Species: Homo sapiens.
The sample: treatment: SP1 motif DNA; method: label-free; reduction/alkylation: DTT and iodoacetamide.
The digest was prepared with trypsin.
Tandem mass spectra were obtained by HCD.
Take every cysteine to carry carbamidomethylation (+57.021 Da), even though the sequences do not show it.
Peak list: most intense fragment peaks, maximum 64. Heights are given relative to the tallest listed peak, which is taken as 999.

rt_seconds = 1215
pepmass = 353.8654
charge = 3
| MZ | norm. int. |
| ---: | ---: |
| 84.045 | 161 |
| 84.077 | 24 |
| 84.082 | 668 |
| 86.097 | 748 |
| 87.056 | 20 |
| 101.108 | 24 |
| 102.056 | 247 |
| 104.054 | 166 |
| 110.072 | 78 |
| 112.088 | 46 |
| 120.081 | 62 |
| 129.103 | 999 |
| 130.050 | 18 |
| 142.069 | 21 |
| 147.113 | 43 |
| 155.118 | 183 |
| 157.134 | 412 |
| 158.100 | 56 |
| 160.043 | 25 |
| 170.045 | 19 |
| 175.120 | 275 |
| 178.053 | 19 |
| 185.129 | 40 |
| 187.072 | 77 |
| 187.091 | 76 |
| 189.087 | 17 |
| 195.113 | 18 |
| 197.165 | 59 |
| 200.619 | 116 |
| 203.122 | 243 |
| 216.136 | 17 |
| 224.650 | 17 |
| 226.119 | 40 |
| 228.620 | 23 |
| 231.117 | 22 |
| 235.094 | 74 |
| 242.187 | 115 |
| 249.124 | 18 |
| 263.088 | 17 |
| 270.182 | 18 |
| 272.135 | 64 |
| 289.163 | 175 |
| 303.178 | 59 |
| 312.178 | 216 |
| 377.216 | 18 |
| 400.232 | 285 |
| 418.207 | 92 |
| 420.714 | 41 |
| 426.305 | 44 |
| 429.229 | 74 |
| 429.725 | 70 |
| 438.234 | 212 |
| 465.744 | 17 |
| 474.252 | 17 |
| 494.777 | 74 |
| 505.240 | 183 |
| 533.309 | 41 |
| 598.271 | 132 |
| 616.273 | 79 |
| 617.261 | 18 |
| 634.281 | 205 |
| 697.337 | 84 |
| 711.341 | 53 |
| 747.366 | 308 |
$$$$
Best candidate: ALKLESENR
Reliability: firm
Modifications: none
Theoretical neutral mass: 1058.5720 Da
Precursor mass error: +2.2 ppm
Cleavages seen: 8 of 8
Species: Homo sapiens
Measured neutral mass: 1058.574 Da
Residues whose order the peaks leave open: none
Marked peaks:
84.045,imm E-H2O
84.082,imm K-NH3
86.097,imm L/I
87.056,imm N
101.108,imm K
102.056,imm E
112.088,imm R-NH3
157.134,a2+
175.120,y1+
185.129,b2+
272.135,y2-NH3+
289.163,y2+
377.216,b7-H2O++
418.207,y3+
426.305,b4+
429.229,y7-H2O++
429.725,y7-NH3++
438.234,y7++
494.777,y8++
505.240,y4+
616.273,y5-H2O+
617.261,y5-NH3+
634.281,y5+
747.366,y6+